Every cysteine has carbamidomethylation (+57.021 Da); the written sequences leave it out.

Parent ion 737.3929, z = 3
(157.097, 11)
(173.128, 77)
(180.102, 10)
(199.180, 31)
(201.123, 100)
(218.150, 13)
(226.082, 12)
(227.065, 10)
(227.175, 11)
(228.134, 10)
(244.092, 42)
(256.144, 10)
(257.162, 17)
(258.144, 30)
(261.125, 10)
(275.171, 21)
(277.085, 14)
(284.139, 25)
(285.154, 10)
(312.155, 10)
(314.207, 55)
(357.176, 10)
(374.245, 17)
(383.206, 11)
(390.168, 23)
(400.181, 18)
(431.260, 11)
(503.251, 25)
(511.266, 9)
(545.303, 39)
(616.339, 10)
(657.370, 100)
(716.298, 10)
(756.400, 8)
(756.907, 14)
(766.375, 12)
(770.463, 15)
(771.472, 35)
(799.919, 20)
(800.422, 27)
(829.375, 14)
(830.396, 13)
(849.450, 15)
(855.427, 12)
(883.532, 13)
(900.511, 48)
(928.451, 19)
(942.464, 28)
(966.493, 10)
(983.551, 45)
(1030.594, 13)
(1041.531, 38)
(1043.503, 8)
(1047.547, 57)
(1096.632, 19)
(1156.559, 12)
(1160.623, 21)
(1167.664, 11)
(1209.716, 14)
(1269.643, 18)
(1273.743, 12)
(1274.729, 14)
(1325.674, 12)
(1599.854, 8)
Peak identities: {"b2": 157.10, "internal-GEG-H2O": 226.08, "internal-GEG": 244.09, "a3": 257.16, "y2-NH3": 258.14, "y2": 275.17, "b3": 285.15, "internal-QDI": 357.18, "y3": 374.25, "internal-PWV": 383.21, "b4": 400.18, "internal-PWVQ": 511.27, "y5": 657.37, "y6": 770.46, "y14(2+)": 799.92, "y14(2+) M+1": 800.42, "y15(2+)": 849.45, "y7": 883.53, "b10": 942.46, "y8": 1030.59, "b11": 1043.50, "y9": 1167.66}
Candidate peptides: {"GVQDIVSGEGTHFLIPWVQK": 0.99}
Chemical formula: C102H156N26O29
Explained intensity: 32%
Protein's organism: Mytilus edulis
Measured neutral mass: 2209.157 Da

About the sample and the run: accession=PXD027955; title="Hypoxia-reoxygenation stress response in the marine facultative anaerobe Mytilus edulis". The material is from Mytilus edulis. Conditions of this sample: material: digestive gland mitochondria; extract: phosphoprotein enrichment; treatment: hypoxia-reoxygenation (10 min anoxia, 15 min reoxygenation). Digestion was done with trypsin. The measurements were made on Q Exactive.